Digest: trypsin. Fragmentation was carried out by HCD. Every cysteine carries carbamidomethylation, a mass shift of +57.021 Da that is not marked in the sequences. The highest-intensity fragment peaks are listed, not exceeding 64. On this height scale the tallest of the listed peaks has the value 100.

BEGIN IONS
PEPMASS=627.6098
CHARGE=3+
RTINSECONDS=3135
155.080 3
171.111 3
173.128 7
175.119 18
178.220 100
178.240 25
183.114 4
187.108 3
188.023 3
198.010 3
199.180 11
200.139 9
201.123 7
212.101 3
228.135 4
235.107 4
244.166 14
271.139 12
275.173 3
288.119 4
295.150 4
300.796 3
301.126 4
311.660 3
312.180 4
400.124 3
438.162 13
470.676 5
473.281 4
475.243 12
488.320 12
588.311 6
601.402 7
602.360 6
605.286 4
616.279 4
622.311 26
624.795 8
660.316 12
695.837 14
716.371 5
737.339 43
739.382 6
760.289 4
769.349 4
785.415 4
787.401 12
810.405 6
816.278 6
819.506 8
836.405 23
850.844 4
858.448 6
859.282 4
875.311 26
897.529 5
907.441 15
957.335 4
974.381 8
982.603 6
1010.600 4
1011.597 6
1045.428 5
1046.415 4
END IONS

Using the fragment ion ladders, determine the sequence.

Charge 3+ and m/z 627.6098 put the neutral mass of the precursor at 1879.808 Da.

The y series is read from the C-terminus and starts from water plus a proton (19.018):
y1 175.119: +156.101 = R
y2 312.180: +137.061 = H
y3 475.243: +163.063 = Y
y4 622.311: +147.068 = F
y5 737.339: +115.028 = D
y6 836.405: +99.066 = V
y7 907.441: +71.036 = A
Whole peptide (MH+) minus the last y ion: 973.37 = residues not identified by this step

Take a proton (1.007) as the start and read the b series from the N-terminus:
b(n) 760.289: +759.282 = residues not identified by this step
b(n) 875.311: +115.022 = D
b(n) 974.381: +99.070 = V
b(n) 1045.428: +71.047 = A

These singly charged ions give only part of the sequence: (759.282 Da)DVAVDFYHR.

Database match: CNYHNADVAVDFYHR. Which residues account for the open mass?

759.282 = C(cam)NYHNA (calculated 759.276)
Calculated mass 1879.806 Da; observed 1879.808 Da.

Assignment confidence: secure
Marked peaks:
- 175.119: y1
- 295.150: y2-NH3
- 311.660: y4^2
- 312.180: y2
- 438.162: b7^2
- 475.243: y3
- 605.286: y4-NH3
- 622.311: y4
- 737.339: y5
- 760.289: b6
- 836.405: y6
- 875.311: b7
- 907.441: y7
- 974.381: b8
- 1045.428: b9